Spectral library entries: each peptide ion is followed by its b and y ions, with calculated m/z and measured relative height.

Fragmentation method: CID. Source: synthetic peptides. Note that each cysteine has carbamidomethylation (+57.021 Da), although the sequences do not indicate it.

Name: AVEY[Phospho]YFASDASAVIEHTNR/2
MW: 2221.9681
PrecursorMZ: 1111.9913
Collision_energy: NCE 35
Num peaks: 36
390.210 14 y3
513.770 1 y9²⁺
527.268 53 y4
543.185 16 b4
549.289 3 y10²⁺
606.802 7 y11²⁺
656.311 76 y5
706.248 12 b5
759.371 13 y14²⁺
769.395 100 y6
840.902 15 y15²⁺
853.317 23 b6
868.464 69 y7
917.390 4 b16²⁺
924.354 22 b7
939.501 38 y8
962.417 41 y16²⁺
967.914 15 b17²⁺
1011.386 17 b8
1024.936 12 b18²⁺
1026.533 69 y9
1076.473 31 y18²⁺
1097.570 77 y10
1126.413 12 b9
1197.450 13 b10
1212.597 39 y11
1284.482 18 b11
1299.629 53 y12
1355.519 19 b12
1370.666 47 y13
1454.588 20 b13
1517.734 16 y14
1567.672 21 b14
1680.798 10 y15
1696.714 19 b15
1923.827 2 y16

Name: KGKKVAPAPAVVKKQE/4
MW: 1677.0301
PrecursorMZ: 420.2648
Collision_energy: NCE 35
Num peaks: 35
148.060 1 y1
186.124 2 b2
266.658 2 y4²⁺
267.832 2 y7³⁺
271.195 3 b5²⁺
276.119 1 y2
293.192 3 b9³⁺
306.713 37 b6²⁺
314.219 4 b3
316.192 2 y5²⁺
316.871 2 b10³⁺
355.240 1 b7²⁺
356.213 79 y10³⁺
365.727 2 y6²⁺
379.892 1 y11³⁺
390.758 9 b8²⁺
401.245 4 y7²⁺
404.214 5 y3
412.915 7 y12³⁺
449.771 27 y8²⁺
468.313 2 b14³⁺
474.803 8 b10²⁺
485.290 9 y9²⁺
511.000 4 b15³⁺
517.319 5 y15³⁺
524.337 8 b11²⁺
532.309 4 y4
533.816 100 y10²⁺
541.382 2 b5
569.335 2 y11²⁺
573.872 2 b12²⁺
612.419 10 b6
631.377 3 y5
730.446 2 y6
898.536 2 y8

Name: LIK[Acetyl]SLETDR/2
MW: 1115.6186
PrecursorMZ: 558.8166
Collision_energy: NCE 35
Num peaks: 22
175.119 4 y1
227.175 18 b2
242.660 14 b4²⁺
260.622 3 y4²⁺
290.146 4 y2
299.202 3 b5²⁺
317.164 6 y5²⁺
391.194 14 y3
397.281 52 b3
414.247 2 b7²⁺
445.733 96 y7²⁺
471.761 3 b8²⁺
484.313 10 b4
502.275 39 y8²⁺
520.236 27 y4
597.397 5 b5
633.320 19 y5
720.352 100 y6
726.440 7 b6
827.487 3 b7
890.458 90 y7
942.514 5 b8

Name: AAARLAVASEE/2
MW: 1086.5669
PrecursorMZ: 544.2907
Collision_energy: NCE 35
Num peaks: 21
277.103 11 y2
277.674 1 b6²⁺
362.727 3 b8²⁺
364.135 31 y3
370.220 4 b4
406.243 4 b9²⁺
435.172 61 y4
437.735 1 y8²⁺
470.764 19 b10²⁺
473.254 5 y9²⁺
483.304 6 b5
508.772 3 y10²⁺
534.241 17 y5
554.341 34 b6
605.278 3 y6
653.409 100 b7
718.362 3 y7
724.446 70 b8
811.478 29 b9
940.521 24 b10
945.500 3 y9

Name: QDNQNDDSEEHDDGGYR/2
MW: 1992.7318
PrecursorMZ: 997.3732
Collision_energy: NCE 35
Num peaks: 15
452.225 50 y4
567.252 32 y5
682.279 18 y6
697.758 5 y12²⁺
754.780 5 y13²⁺
819.338 27 y7
830.291 9 b7
875.830 100 y15²⁺
948.381 23 y8
1077.423 9 y9
1164.455 45 y10
1279.482 36 y11
1394.509 9 y12
1508.552 9 y13
1542.521 9 b13

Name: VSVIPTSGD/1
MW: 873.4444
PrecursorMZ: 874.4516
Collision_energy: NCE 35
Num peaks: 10
278.098 2 y3
286.176 1 b3
379.146 2 y4
399.260 2 b4
476.199 100 y5
589.283 11 y6
597.361 2 b6
684.393 5 b7
688.351 2 y7
741.414 12 b8

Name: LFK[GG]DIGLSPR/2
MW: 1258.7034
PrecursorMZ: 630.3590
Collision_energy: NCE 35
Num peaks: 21
261.160 8 b2
272.172 13 y2
359.204 47 y3
366.208 1 b5²⁺
451.261 2 b7²⁺
472.288 13 y4
494.777 1 b8²⁺
500.283 82 y8²⁺
503.298 63 b3
529.309 57 y5
543.303 9 b9²⁺
573.817 100 y9²⁺
618.325 17 b4
642.393 30 y6
731.409 22 b5
757.420 51 y7
788.430 9 b6
901.514 27 b7
988.546 11 b8
999.558 33 y8
1085.599 3 b9

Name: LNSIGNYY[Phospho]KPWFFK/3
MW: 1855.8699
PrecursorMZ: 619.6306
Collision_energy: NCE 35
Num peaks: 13
228.134 7 b2
315.166 2 b3
441.250 2 y3
548.257 2 y7²⁺
599.315 2 b6
629.788 2 y8²⁺
686.810 3 y9²⁺
715.321 27 y10²⁺
724.382 3 y5
771.863 8 y11²⁺
815.379 100 y12²⁺
855.889 1 b13²⁺
872.400 23 y13²⁺

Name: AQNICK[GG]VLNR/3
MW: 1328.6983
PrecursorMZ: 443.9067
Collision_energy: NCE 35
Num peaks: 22
175.119 4 y1
200.103 25 b2
201.627 5 y3²⁺
251.161 2 y4²⁺
289.162 21 y2
314.146 10 b3
372.230 33 y5²⁺
402.246 68 y3
415.203 15 b6²⁺
427.230 23 b4
452.245 26 y6²⁺
464.737 9 b7²⁺
501.314 35 y4
508.787 23 y7²⁺
521.279 5 b8²⁺
565.809 100 y8²⁺
587.261 14 b5
629.838 3 y9²⁺
743.452 3 y5
829.398 2 b6
903.483 2 y6
928.467 1 b7